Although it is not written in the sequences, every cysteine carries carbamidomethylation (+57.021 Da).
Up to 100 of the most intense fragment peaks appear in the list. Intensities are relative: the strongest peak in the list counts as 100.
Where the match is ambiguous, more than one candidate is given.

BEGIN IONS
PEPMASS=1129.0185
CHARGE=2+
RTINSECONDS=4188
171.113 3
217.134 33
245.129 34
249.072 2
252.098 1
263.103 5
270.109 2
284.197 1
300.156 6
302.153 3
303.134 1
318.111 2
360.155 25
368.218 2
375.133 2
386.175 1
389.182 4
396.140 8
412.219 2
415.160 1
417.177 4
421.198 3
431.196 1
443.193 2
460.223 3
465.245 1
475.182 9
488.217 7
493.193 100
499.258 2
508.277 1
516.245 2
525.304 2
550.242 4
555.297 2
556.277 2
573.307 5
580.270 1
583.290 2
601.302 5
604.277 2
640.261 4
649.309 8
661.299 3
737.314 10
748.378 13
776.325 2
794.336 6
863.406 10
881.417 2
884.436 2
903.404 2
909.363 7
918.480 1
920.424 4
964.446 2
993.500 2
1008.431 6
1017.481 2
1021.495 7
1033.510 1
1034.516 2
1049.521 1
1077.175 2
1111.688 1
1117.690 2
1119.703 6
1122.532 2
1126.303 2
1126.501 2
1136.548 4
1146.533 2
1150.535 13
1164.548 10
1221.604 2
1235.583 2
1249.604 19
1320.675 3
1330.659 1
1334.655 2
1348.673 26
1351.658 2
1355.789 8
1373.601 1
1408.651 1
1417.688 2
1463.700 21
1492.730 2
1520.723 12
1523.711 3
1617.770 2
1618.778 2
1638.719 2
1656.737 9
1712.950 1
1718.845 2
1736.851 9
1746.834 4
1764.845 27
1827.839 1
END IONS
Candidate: LGEMGLPWHEVVN(deam)GPFPFDD
Estimated probability: 99%
Modified residues: deamidation on N13
Calculated monoisotopic mass: 2256.0198 Da
Precursor mass error: +1.2 ppm
Explained intensity: 81%
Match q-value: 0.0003
Protein's organism: Synechocystis sp.
Measured neutral mass: 2256.022 Da
Peak assignments:
  171.113 b2
  217.134 int PF-CO
  245.129 int PF
  249.072 y2
  263.103 int FD
  270.109 int N(deam)GP
  300.156 b3
  302.153 int MGL
  318.111 int GEM
  360.155 int PFD
  375.133 int GEMG
  396.140 y3
  417.177 int N(deam)GPF
  421.198 int PWH
  431.196 b4
  460.223 a5
  465.245 int HEVV
  475.182 y4-H2O
  488.217 b5
  493.193 y4
  550.242 int PWHE
  573.307 a6
  583.290 b6-H2O
  601.302 b6
  604.277 int PFPFD
  640.261 y5
  649.309 int PWHEV
  737.314 y6
  748.378 int PWHEVV
  776.325 y7-H2O
  794.336 y7
  884.436 b8
  909.363 y8
  993.500 a9
  1008.431 y9
  1021.495 b9
  1150.535 b10
  1221.604 a11
  1249.604 b11
  1320.675 a12
  1330.659 b12-H2O
  1348.673 b12
  1373.601 y12
  1463.700 b13
  1492.730 a14
  1520.723 b14
  1617.770 b15
  1618.778 b15 M+1
  1638.719 y14-H2O
  1656.737 y14
  1736.851 a16
  1746.834 b16-H2O
  1764.845 b16

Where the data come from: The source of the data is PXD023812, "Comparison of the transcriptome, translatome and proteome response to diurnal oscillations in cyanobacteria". Taxon: Synechocystis sp. PCC 6803 substr. GT-I. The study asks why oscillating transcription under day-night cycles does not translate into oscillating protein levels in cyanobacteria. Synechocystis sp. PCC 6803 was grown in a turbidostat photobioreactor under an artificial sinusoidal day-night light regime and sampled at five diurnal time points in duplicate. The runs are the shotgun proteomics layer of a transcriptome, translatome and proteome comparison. Experimental condition: strain: PCC 6803 substrain GT-I; material: cells; medium: BG-11; setting: turbidostat photobioreactor, artificial day-night light regime, 7% CO2. Enzymatic digestion was performed using trypsin. These are HCD spectra acquired on Q Exactive HF.